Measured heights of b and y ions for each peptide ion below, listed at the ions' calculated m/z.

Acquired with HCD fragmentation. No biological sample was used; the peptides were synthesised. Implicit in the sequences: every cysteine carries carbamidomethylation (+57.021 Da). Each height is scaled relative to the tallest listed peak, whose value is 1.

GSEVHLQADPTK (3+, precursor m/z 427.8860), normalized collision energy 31
145.061 | 0.361 "b2";
147.113 | 1.000 "y1";
173.110 | 0.047 "y3^2+";
248.160 | 0.184 "y2";
274.103 | 0.028 "b3";
345.213 | 0.967 "y3";
455.243 | 0.449 "y8^2+";
504.777 | 0.080 "y9^2+";
510.231 | 0.055 "b5";
531.277 | 0.102 "y5";
569.299 | 0.381 "y10^2+";
623.315 | 0.053 "b6";
659.336 | 0.173 "y6";
772.420 | 0.247 "y7";
822.410 | 0.024 "b8";
909.479 | 0.112 "y8";
937.437 | 0.019 "b9"

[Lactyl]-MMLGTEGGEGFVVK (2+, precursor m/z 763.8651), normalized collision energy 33
147.113 | 0.857 "y1";
246.181 | 1.000 "y2";
345.250 | 0.276 "y3";
492.318 | 0.058 "y4";
549.340 | 0.245 "y5";
678.382 | 0.041 "y6";
735.404 | 0.106 "y7";
792.425 | 0.428 "y8";
921.468 | 0.299 "y9";
1022.515 | 0.571 "y10";
1079.537 | 0.397 "y11";
1192.621 | 0.025 "y12"

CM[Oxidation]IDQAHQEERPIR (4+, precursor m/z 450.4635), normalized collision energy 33
175.119 | 0.526 "y1";
193.132 | 0.022 "y3^2+";
271.182 | 0.095 "y4^2+";
288.203 | 0.043 "y2";
335.703 | 0.573 "y5^2+";
355.525 | 0.326 "y8^3+";
379.204 | 0.065 "y9^3+";
385.256 | 0.289 "y3";
400.225 | 0.192 "y6^2+";
421.890 | 0.077 "y10^3+";
460.232 | 0.476 "y11^3+";
464.254 | 0.893 "y7^2+";
497.927 | 0.257 "y12^3+";
532.783 | 0.940 "y8^2+";
541.357 | 0.059 "y4";
568.302 | 0.765 "y9^2+";
632.331 | 0.505 "y10^2+";
670.399 | 0.064 "y5";
689.845 | 1.000 "y11^2+";
746.387 | 0.049 "y12^2+"

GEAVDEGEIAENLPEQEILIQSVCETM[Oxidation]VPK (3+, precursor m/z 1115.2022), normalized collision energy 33
147.113 | 0.111 "y1";
187.071 | 0.168 "b2";
244.166 | 1.000 "y2";
258.108 | 0.415 "b3";
343.234 | 0.140 "y3";
357.177 | 0.132 "b4";
472.204 | 0.066 "b5";
490.269 | 0.111 "y4";
591.317 | 0.190 "y5";
601.246 | 0.135 "b6";
720.360 | 0.115 "y6";
787.310 | 0.237 "b8";
900.395 | 0.228 "b9";
971.432 | 0.168 "b10";
1100.474 | 0.131 "b11";
1214.517 | 0.102 "b12";
1327.601 | 0.417 "b13";
1810.798 | 0.051 "b17"

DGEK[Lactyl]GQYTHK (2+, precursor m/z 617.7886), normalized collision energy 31
147.113 | 0.715 "y1";
173.056 | 0.345 "b2";
284.172 | 0.429 "y2";
302.098 | 0.348 "b3";
338.674 | 0.016 "y5^2+";
344.151 | 0.076 "b6^2+";
385.219 | 0.188 "y3";
476.206 | 0.006 "b8^2+";
502.214 | 0.314 "b4";
531.764 | 0.041 "y8^2+";
548.283 | 0.317 "y4";
559.236 | 0.160 "b5";
560.275 | 0.176 "y9^2+";
676.341 | 0.109 "y5";
687.294 | 0.037 "b6";
733.363 | 1.000 "y6";
850.358 | 0.057 "b7";
933.479 | 0.328 "y7";
951.405 | 0.013 "b8";
1062.521 | 0.034 "y8";
1088.464 | 0.032 "b9"